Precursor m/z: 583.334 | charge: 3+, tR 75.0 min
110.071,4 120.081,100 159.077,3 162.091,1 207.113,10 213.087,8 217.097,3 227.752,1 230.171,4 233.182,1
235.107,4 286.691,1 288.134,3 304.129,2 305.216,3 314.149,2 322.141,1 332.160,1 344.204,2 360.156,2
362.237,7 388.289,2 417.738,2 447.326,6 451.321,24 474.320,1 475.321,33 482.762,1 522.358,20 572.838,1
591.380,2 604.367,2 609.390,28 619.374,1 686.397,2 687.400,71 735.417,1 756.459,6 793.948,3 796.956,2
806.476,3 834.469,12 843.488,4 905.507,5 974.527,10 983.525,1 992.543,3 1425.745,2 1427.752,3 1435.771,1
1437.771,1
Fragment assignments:
451.321,y(1)
522.358,y(2)
609.390,y(3)
756.459,y(4)
843.488,y(5)
362.237,b(1)
475.321,b(2)
687.400,b(4)
834.469,b(5)
905.507,b(6)
992.543,b(7)
591.380,y(3)-H2O
974.527,b(7)-H2O
447.326,a(2)
806.476,a(5)
159.077,internal AS
207.113,internal SF-CO
213.087,internal PD
217.097,internal SF-H2O
235.107,internal SF
304.129,internal SFS-H2O
322.141,internal SFS
360.156,internal PDF
120.081,immonium F
305.216,tag ion
Candidate: [TMTpro]-GLPDFASFSAK[TMTpro] [almost certain, 99%]
Chemical formula: C69[13C]14H128N14[15N]4O22
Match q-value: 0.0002
Species: Homo sapiens
Precursor neutral mass: 1746.980 Da
Stretches of unproven order: P3-D4

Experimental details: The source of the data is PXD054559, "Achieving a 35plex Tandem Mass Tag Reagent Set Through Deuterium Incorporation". The sample was sourced from Homo sapiens. The sample: material: cells. Peptides were generated by digestion with trypsin. The method of fragmentation was HCD.